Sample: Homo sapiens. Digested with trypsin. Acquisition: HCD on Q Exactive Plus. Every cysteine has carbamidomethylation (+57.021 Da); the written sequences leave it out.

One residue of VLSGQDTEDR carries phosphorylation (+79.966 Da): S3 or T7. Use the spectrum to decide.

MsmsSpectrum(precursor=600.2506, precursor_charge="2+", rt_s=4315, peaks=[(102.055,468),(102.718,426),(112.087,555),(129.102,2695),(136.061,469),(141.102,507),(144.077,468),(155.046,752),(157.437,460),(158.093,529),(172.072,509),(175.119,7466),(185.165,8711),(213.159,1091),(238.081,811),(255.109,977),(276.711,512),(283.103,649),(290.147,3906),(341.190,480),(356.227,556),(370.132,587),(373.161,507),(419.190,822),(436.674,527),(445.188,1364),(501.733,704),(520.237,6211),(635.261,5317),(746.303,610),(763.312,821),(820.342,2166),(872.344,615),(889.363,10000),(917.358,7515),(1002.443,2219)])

Answer: S3 (VLS[+79.9663]GQDTEDR). Ion evidence (y4 at 520.237, y5 at 635.261 and y7 at 820.342) fits S3, not T7.

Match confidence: secure
Peak annotations: 102.06 [immonium E]; 112.09 [immonium R-NH3]; 158.09 [y1-NH3]; 175.12 [y1]; 185.17 [a2]; 213.16 [b2]; 290.15 [y2]; 373.16 [y6-H2O^2+]; 419.19 [y3]; 445.19 [y8-H3PO4^2+]; 501.73 [y9-H3PO4^2+]; 520.24 [y4]; 635.26 [y5]; 746.30 [y6-NH3]; 763.31 [y6]; 820.34 [y7]; 889.36 [y8-H3PO4]; 1002.44 [y9-H3PO4]